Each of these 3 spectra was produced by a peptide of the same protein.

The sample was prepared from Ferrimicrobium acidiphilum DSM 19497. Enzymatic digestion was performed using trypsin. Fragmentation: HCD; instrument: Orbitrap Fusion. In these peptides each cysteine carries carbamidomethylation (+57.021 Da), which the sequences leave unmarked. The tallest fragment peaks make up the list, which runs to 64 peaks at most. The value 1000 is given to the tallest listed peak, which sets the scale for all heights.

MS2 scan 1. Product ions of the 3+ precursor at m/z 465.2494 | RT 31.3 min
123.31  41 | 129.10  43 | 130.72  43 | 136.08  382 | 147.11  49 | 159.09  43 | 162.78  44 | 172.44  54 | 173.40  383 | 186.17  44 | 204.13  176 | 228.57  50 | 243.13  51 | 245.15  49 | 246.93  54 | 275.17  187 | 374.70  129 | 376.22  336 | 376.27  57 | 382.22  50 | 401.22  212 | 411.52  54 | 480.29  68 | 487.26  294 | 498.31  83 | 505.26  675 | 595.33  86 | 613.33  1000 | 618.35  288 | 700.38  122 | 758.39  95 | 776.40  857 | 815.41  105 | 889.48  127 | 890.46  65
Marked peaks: 129.10: y1-H2O+ | 136.08: Y immonium | 147.11: y1+ | 204.13: y2+ | 243.13: int. LE | 275.17: y3+ | 376.22: y4+ | 480.29: b4-H2O+ | 487.26: y5-H2O+ | 498.31: b4+ | 505.26: y5+ | 595.33: b5-H2O+ | 613.33: b5+ | 618.35: y6+ | 758.39: b6-H2O+ | 776.40: b6+ | 889.48: b7+
Best match: ERLVDYLETAGK
How sure: 0.99

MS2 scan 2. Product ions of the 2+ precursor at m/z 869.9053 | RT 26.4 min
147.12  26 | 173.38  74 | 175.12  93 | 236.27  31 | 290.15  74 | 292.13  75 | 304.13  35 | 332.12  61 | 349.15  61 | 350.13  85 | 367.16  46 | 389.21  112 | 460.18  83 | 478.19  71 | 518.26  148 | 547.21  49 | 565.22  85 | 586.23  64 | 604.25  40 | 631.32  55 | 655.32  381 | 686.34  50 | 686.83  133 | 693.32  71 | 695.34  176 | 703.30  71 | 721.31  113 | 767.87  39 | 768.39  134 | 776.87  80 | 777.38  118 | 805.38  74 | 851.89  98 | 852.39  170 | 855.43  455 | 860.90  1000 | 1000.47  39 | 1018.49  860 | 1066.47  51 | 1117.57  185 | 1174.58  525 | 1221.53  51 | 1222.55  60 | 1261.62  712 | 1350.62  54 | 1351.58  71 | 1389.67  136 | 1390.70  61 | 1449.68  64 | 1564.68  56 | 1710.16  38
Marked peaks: 175.12: y1+ | 290.15: y2+ | 292.13: int. YQ | 332.12: b3-H2O+ | 349.15: int. GYQ | 350.13: b3+ | 389.21: y3+ | 460.18: b4-H2O+ | 478.19: b4+ | 518.26: y4+ | 547.21: b5-H2O+ | 565.22: b5+ | 631.32: y11++ | 655.32: y5+ | 686.34: y12-H2O++ | 686.83: y12-NH3++ | 693.32: a7+ | 695.34: y12++ | 703.30: b7-H2O+ | 721.31: b7+ | 767.87: y13-H2O++ | 768.39: y6+ | 776.87: y13++ | 777.38: y13++ M+1 | 805.38: y14++ | 855.43: y7+ | 860.90: precursor-H2O++ | 1018.49: y8+ | 1066.47: b10-H2O+ | 1117.57: y9+ | 1174.58: y10+ | 1261.62: y11+ | 1389.67: y12+ | 1449.68: b13+ | 1564.68: b14+
Best match: EGYQSGVYSIHEVDR
How sure: 0.99

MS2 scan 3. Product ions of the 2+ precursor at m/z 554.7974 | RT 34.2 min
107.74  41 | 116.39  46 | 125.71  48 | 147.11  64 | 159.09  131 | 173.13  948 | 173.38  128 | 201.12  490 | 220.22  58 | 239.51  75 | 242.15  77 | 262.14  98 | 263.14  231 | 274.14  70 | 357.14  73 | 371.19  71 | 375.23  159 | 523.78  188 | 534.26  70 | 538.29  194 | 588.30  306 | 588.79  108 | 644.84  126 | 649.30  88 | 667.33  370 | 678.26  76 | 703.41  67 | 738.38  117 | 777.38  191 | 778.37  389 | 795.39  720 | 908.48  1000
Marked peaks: 147.11: y1+ | 173.13: a2+ | 201.12: b2+ | 242.15: int. IQ | 262.14: y2+ | 371.19: int. IQE | 375.23: y3+ | 538.29: y4+ | 667.33: y5+ | 777.38: y6-H2O+ | 778.37: y6-NH3+ | 795.39: y6+ | 908.48: y7+
Best match: SLIQEYLDK
How sure: 0.99

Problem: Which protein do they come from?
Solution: Long-chain-fatty-acid--CoA ligase (FEAC_23600, A0A0D8FRX7).

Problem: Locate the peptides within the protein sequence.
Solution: SLIQEYLDK (319-327), ERLVDYLETAGK (357-368), EGYQSGVYSIHEVDR (538-552).

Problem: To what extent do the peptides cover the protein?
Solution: 36 of 557 residues, which is 6%.